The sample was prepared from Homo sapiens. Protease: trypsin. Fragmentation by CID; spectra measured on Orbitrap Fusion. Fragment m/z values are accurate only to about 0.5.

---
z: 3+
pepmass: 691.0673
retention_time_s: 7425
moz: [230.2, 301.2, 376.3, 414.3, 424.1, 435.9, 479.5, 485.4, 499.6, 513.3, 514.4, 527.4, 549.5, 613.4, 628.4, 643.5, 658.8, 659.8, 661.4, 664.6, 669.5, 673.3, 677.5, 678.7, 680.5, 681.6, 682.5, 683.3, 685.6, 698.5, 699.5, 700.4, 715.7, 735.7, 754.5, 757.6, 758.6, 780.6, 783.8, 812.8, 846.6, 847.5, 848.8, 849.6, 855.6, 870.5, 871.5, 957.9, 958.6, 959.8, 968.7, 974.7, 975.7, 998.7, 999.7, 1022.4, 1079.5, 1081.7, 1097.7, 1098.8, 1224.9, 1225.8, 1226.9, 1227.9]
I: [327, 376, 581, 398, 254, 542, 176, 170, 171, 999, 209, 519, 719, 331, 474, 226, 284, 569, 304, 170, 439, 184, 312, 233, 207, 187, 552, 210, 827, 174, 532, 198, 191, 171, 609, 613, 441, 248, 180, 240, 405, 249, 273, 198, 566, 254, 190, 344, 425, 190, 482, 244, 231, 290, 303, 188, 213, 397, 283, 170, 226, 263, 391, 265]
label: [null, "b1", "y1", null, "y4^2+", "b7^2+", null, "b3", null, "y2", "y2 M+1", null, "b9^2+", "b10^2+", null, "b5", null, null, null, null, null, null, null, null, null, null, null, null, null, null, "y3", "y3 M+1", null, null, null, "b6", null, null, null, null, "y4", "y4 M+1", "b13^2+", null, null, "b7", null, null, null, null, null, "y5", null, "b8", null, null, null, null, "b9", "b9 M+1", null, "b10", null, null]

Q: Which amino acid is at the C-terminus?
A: K, that is, lysine.

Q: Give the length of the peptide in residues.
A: The peptide has 14 residues.

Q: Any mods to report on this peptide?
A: Yes. Reportable: a TMT 6/10/11-plex tag on the N-terminus and a TMT 6/10/11-plex tag on K14.

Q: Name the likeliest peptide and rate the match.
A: (tmt)-AALGTNLQVQFWHK(tmt)
ID confidence: firm

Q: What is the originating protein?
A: Deoxyribonuclease-2-alpha (DNASE2, O00115), residues 245 to 258.

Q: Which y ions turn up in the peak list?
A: y1, y2, y3, y4 and y5.